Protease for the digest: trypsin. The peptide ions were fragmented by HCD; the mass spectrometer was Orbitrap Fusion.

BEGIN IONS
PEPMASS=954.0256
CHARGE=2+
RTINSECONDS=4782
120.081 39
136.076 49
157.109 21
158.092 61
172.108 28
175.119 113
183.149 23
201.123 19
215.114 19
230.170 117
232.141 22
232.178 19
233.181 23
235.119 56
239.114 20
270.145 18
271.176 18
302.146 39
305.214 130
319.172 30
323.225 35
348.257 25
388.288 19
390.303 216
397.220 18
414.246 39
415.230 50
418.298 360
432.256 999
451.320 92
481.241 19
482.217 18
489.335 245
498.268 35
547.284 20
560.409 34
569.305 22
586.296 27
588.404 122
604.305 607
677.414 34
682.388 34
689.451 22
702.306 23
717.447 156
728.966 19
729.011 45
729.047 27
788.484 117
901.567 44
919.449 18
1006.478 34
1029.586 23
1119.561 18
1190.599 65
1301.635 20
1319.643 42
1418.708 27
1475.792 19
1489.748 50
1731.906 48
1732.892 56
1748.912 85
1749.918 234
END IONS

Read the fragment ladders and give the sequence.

The 2+ precursor ion, m/z 954.0256, has neutral mass 1906.037 Da.

Series: y; read from: C-terminus; start: water plus a proton (19.018):
y1 175.119: +156.101 = R
y2 232.141: +57.022 = G
y3 319.172: +87.031 = S
y4 432.256: +113.084 = L/I
y5 547.284: +115.028 = D
y6 604.305: +57.021 = G
y? 919.449: +315.144 = a gap that this step does not resolve
y? 1006.478: +87.029 = S
y? 1119.561: +113.083 = L/I
y? 1190.599: +71.038 = A
y? 1319.643: +129.044 = E
y? 1418.708: +99.065 = V
y? 1489.748: +71.040 = A
Subtract the last y ion from the whole peptide (MH+): 417.30 = L/I with the terminal +304.21

b ions read from the N-terminal end; the starting point is a proton (1.007):
b1 418.298: +417.291 = L/I with the terminal +304.21
b2 489.335: +71.037 = A
b3 588.404: +99.069 = V
b4 717.447: +129.043 = E
b5 788.484: +71.037 = A
b6 901.567: +113.083 = L/I
b? 1475.792: +574.225 = a gap that this step does not resolve

Result: [+304.2071]-LAVEALS(315.144 Da)GDLSGR, incomplete where a mass is shown. I and L are not distinguished.

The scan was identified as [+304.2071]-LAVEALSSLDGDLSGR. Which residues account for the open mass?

315.144 Da is SLD, whose residues add up to 315.143.
Total: 1906.033 Da calculated, 1906.037 Da from the precursor.

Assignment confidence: 0.99
Fragment matches:
157.109 → y1-18
158.092 → y1-17
175.119 → y1
201.123 → int LS
215.114 → y2-17
232.141 → y2
302.146 → y3-17
305.214 → cleaved tag
319.172 → y3
390.303 → a1
414.246 → y4-18
415.230 → y4-17
418.298 → b1
432.256 → y4
489.335 → b2
547.284 → y5
560.409 → a3
586.296 → y6-18
588.404 → b3
604.305 → y6
689.451 → a4
702.306 → y7-17
717.447 → b4
788.484 → b5
901.567 → b6
919.449 → y9
1006.478 → y10
1119.561 → y11
1190.599 → y12
1301.635 → y13-18
1319.643 → y13
1418.708 → y14
1475.792 → b12
1489.748 → y15